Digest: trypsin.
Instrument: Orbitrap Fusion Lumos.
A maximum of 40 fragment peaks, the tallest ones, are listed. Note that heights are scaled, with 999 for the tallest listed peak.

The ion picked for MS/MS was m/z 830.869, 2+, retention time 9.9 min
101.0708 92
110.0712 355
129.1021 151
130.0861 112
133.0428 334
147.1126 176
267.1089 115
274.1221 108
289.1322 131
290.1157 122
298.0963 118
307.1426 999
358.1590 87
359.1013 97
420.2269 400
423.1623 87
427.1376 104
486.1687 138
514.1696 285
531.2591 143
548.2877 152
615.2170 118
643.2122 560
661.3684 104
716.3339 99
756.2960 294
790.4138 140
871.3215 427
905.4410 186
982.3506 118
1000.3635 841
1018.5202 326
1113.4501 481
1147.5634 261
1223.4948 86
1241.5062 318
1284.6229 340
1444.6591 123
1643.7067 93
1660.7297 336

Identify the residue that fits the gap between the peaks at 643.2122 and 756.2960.
Spacing 113.0838 -> leucine or isoleucine (L/I), residue mass 113.0841.

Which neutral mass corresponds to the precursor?
Using (m/z − 1.00728) × 2, the mass is 1659.723 Da.

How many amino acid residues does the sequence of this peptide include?
13 residues in total.

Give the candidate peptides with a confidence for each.
DTC(cam)HELDELQLC(cam)K - very strong

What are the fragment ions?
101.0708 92 immonium Q
110.0712 355 immonium H
129.1021 151 y1-H2O
130.0861 112 y1-NH3
133.0428 334 immonium C(cam)
147.1126 176 y1
267.1089 115 internal HE
274.1221 108 internal LC(cam)
289.1322 131 y2-H2O
290.1157 122 y2-NH3
298.0963 118 internal C(cam)H
307.1426 999 y2
358.1590 87 internal ELD
359.1013 97 b3-H2O
420.2269 400 y3
423.1623 87 ?
427.1376 104 internal C(cam)HE
486.1687 138 ?
514.1696 285 b4
531.2591 143 y4-NH3
548.2877 152 y4
615.2170 118 a5
643.2122 560 b5
661.3684 104 y5
716.3339 99 ?
756.2960 294 b6
790.4138 140 y6
871.3215 427 b7
905.4410 186 y7
982.3506 118 b8-H2O
1000.3635 841 b8
1018.5202 326 y8
1113.4501 481 b9
1147.5634 261 y9
1223.4948 86 b10-H2O
1241.5062 318 b10
1284.6229 340 y10
1444.6591 123 y11
1643.7067 93 ?
1660.7297 336 prec